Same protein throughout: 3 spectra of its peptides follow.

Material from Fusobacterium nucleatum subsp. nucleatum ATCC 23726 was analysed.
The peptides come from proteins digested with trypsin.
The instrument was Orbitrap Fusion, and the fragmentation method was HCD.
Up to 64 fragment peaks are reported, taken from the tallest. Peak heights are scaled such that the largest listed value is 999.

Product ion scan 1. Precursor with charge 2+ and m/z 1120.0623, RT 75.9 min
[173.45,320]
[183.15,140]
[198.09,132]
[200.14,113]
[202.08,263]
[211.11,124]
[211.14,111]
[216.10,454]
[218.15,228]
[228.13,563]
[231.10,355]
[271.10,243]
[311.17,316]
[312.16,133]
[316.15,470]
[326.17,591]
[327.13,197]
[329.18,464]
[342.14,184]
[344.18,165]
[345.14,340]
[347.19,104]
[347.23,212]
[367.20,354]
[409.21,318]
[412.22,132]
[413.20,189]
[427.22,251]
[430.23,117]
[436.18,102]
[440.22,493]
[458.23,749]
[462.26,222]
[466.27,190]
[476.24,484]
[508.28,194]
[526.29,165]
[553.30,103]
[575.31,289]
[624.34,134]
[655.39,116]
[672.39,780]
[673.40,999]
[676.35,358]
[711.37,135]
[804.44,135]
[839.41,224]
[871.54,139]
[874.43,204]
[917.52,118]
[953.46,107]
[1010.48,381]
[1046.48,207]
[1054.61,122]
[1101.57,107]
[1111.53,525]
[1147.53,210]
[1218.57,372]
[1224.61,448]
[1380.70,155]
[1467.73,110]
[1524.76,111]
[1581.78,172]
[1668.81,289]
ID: INTEISGGSGVITGNYTVEEAK (prob. 99%)
Explained peaks:
m/z 218.15: y2 +AK
m/z 347.19: y3 +E
m/z 476.24: y4 +E
m/z 575.31: y5 +V
m/z 676.35: y6 +T
m/z 839.41: y7 +Y
m/z 953.46: y8 +N
m/z 1010.48: y9 +G
m/z 1111.53: y10 +T
m/z 1224.61: y11 +I
m/z 1380.70: y13 +GV
m/z 1467.73: y14 +S
m/z 1524.76: y15 +G
m/z 1581.78: y16 +G
m/z 1668.81: y17 +S
m/z 228.13: b2 +IN
m/z 329.18: b3 +T
m/z 458.23: b4 +E
m/z 211.11: b2-NH3
m/z 311.17: b3-H2O
m/z 312.16: b3-NH3
m/z 440.22: b4-H2O
m/z 553.30: b5-H2O
m/z 200.14: a2
m/z 430.23: a4
m/z 198.09: int(NT-H2O)
m/z 202.08: int(SGG)
m/z 216.10: int(NT)
m/z 231.10: int(TE)
m/z 326.17: int(TEI-H2O)
m/z 327.13: int(NTE-H2O)
m/z 344.18: int(TEI)
m/z 345.14: int(NTE)
m/z 436.18: int(TGNY)

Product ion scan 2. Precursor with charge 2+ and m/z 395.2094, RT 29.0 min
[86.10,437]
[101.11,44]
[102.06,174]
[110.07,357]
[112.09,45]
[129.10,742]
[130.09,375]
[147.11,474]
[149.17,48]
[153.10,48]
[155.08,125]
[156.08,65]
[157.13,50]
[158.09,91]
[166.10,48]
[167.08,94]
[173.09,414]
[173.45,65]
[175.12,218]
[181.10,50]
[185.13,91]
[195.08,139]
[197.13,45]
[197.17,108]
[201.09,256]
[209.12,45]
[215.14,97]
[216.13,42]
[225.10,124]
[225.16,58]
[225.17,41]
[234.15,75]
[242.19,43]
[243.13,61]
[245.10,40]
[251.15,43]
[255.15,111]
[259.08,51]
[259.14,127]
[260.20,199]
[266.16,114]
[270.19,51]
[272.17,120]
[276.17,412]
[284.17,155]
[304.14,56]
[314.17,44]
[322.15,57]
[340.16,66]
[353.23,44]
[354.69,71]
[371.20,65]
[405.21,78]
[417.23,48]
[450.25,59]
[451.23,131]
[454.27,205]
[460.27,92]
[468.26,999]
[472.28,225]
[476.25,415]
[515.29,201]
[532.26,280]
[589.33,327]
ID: AEIAETR (prob. 99%)
Explained peaks:
m/z 175.12: y1 +R
m/z 276.17: y2 +T
m/z 405.21: y3 +E
m/z 476.25: y4 +A
m/z 589.33: y5 +I
m/z 201.09: b2 +AE
m/z 314.17: b3 +I
m/z 158.09: y1-NH3
m/z 259.14: y2-NH3
m/z 173.09: a2
m/z 86.10: imm. L/I
m/z 102.06: imm. E
m/z 112.09: imm. R-NH3

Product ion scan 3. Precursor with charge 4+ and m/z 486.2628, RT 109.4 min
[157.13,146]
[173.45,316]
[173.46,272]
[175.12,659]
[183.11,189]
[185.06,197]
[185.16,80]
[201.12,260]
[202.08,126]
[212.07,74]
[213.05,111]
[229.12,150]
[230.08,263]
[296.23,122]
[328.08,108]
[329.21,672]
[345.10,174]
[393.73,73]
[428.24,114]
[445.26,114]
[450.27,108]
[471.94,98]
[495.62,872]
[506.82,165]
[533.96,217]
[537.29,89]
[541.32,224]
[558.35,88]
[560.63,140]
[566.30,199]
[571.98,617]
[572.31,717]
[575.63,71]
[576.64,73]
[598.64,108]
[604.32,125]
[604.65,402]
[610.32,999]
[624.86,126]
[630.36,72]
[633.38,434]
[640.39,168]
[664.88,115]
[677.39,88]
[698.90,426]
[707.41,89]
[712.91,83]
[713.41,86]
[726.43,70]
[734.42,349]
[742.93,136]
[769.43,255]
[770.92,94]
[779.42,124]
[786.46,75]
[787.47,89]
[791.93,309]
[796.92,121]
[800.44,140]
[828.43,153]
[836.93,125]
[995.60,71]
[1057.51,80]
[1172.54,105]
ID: IDNDAMNRLIEVLNRR (prob. 99%)
Explained peaks:
m/z 175.12: y1 +R
m/z 445.26: y3 +NR
m/z 558.35: y4 +L
m/z 329.21: y5 2+ +V
m/z 786.46: y6 +E
m/z 393.73: y6 2+
m/z 450.27: y7 2+ +I
m/z 506.82: y8 2+ +L
m/z 707.41: y11 2+ +MNR
m/z 471.94: y11 3+
m/z 742.93: y12 2+ +A
m/z 495.62: y12 3+
m/z 800.44: y13 2+ +D
m/z 533.96: y13 3+
m/z 571.98: y14 3+ +N
m/z 610.32: y15 3+ +D
m/z 229.12: b2 +ID
m/z 428.24: y3-NH3
m/z 541.32: y4-NH3
m/z 640.39: y5-NH3
m/z 769.43: y6-NH3
m/z 995.60: y8-NH3
m/z 633.38: y10-NH3 2+
m/z 698.90: y11-NH3 2+
m/z 734.42: y12-NH3 2+
m/z 791.93: y13-NH3 2+
m/z 201.12: a2
m/z 202.08: int(DN-CO)
m/z 230.08: int(DN)
m/z 345.10: int(DND)
m/z 572.31: y14 3+ isotope

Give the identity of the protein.
Protein translocase subunit SecD (secD, D5RBP1).

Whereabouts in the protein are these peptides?
IDNDAMNRLIEVLNRR (54-69), INTEISGGSGVITGNYTVEEAK (185-206), AEIAETR (221-227).

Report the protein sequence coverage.
Sequence coverage: 45/411 residues, 11%.